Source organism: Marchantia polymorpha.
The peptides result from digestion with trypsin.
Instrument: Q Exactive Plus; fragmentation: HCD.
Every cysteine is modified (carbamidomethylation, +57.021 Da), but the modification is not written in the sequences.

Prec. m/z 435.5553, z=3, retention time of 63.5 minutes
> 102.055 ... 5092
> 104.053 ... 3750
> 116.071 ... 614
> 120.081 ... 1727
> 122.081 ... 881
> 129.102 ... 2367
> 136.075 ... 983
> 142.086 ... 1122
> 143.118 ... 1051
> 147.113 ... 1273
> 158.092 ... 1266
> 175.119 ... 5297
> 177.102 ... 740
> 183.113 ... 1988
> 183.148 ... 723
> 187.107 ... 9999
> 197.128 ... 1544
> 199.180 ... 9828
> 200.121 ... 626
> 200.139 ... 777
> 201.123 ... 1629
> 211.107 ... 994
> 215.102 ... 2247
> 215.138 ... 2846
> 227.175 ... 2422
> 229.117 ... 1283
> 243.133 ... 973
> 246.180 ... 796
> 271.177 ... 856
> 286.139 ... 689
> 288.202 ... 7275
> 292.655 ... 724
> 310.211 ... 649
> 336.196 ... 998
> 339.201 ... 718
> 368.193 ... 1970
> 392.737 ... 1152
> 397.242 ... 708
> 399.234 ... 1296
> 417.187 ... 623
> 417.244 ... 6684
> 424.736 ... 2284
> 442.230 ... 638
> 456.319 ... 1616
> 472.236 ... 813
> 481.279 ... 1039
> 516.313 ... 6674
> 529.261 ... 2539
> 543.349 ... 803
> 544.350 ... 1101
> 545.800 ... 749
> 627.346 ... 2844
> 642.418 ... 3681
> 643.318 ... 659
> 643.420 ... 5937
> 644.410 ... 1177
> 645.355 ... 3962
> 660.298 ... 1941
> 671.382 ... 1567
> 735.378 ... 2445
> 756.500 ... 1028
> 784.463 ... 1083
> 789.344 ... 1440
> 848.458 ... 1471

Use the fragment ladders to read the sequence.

The neutral mass of the precursor (m/z 435.5553, 3+) is 1303.644 Da.

y-ion ladder, read starting at the C-terminus, from H2O plus a proton (19.018):
y1 175.119: +156.101 = R
y2 288.202: +113.083 = L/I
y3 417.244: +129.042 = E
y4 516.313: +99.069 = V
y5 645.355: +129.042 = E
Intact peptide (MH+) less the final y ion: 659.30 = a gap, not read here

b series, N-terminal residue first, counted from a proton (1.007):
b 472.236: +471.229 = a gap, not read here
b 529.261: +57.025 = G
b 660.298: +131.037 = M
b 789.344: +129.046 = E

Combined: <gap 471.229>GMEVELR. These steps give only the mass of each gap. L stands for leucine or isoleucine, which have the same mass.

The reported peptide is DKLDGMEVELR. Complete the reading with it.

Gap 471.229 -> DKLD (471.233)
Total: 1303.644 Da calculated, 1303.644 Da from the precursor.

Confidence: near certain
Labelled peaks:
mz,ion
288.202,y2+
417.244,y3+
516.313,y4+
175.119,y1+
102.055,immonium E
645.355,y5+
104.053,immonium M
627.346,y5-H2O+
529.261,b5+
660.298,b6+
789.344,b7+
399.234,y3-H2O+
158.092,y1-NH3+
271.177,y2-NH3+
472.236,b4+
339.201,b3-H2O+
286.139,LDG internal
200.121,y3-H2O++